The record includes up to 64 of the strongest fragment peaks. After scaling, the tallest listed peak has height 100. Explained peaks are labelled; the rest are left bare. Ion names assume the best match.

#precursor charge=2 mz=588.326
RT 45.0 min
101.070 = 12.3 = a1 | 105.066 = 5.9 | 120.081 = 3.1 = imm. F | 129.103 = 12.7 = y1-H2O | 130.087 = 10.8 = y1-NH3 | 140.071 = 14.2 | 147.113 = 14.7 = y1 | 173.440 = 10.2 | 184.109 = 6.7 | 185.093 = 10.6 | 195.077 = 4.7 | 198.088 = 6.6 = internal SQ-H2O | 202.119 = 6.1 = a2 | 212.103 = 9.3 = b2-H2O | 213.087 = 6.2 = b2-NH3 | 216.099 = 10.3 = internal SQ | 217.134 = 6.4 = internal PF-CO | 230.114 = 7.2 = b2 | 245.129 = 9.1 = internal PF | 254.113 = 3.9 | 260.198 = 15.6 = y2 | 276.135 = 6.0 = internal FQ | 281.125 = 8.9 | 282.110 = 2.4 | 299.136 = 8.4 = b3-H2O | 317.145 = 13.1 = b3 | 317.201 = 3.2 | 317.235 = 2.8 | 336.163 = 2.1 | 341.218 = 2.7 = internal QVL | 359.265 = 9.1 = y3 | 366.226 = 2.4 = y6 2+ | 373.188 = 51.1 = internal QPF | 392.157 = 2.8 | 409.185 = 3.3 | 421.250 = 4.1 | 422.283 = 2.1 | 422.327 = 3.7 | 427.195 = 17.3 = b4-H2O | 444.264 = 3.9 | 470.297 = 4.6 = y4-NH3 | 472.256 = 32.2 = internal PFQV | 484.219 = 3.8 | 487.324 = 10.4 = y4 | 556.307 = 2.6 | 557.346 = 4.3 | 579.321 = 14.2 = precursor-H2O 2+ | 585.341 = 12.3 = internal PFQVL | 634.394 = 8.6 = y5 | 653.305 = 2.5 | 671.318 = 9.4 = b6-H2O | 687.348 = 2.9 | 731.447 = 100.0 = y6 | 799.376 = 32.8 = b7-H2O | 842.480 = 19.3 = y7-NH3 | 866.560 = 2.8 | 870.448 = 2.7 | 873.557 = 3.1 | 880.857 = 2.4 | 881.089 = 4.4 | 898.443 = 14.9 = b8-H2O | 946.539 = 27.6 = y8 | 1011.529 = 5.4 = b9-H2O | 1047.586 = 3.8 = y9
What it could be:
1. QTSQPFQVLK (99%)
PTMs: none; Calculated monoisotopic mass: 1174.6346 Da; Intensity explained: 81%; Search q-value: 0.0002; Protein: DNA polymerase kappa (POLK, Q9UBT6); Position in protein: 594-603; Residues whose order the peaks leave open: none

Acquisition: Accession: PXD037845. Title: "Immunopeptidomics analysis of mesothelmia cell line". The sample was prepared from Homo sapiens. Protease: none. Acquisition instrument: Orbitrap Fusion.